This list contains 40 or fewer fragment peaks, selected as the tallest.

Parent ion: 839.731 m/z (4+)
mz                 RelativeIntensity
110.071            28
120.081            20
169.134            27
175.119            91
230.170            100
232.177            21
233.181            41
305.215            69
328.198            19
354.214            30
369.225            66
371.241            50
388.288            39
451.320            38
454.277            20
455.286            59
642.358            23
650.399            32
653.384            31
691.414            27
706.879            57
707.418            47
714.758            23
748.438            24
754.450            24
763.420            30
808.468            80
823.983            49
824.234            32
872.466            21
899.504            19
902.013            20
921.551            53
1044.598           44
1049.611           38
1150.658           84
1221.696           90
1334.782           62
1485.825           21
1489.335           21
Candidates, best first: {"[TMTpro]-K[TMTpro]GDSSAEELK[TMTpro]LATQLTGPVM[Oxidation]PVR": 0.90}
PTMs: a TMTpro tag on the N-terminus, a TMTpro tag on K1, a TMTpro tag on K10 and oxidation on M20; Calculated monoisotopic mass: 3354.9003 Da; Intensity explained: 61%; Source protein: Large ribosomal subunit protein eL13 (RPL13, P26373); Taxon: Homo sapiens; Measured neutral mass: 3354.895 Da; Residues whose order the peaks leave open: K1-D3, S4-E7, L11-A12, Q14-L15, T16-M20, P21-V22
Fragment matches: {"175.12": "y1", "305.22": "tag ion", "354.21": "y3-NH3", "371.24": "y3", "454.28": "y4-CH4SO", "455.29": "b3++", "642.36": "b7++", "650.40": "y6-CH4SO", "653.38": "b10+++", "706.88": "b8++", "707.42": "y7-CH4SO", "714.76": "b12+++", "748.44": "b13+++", "763.42": "b9++", "808.47": "y8-CH4SO", "872.47": "y8", "921.55": "y9-CH4SO", "1049.61": "y10-CH4SO", "1150.66": "y11-CH4SO", "1221.70": "y12-CH4SO", "1334.78": "y13-CH4SO"}

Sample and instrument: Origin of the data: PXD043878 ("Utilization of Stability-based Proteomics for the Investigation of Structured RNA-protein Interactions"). Species: Homo sapiens. The sample: strain: LNCaP; material: nuclear lysate. Protein digestion was performed with trypsin. Fragmentation by HCD; spectra measured on Orbitrap Exploris 480.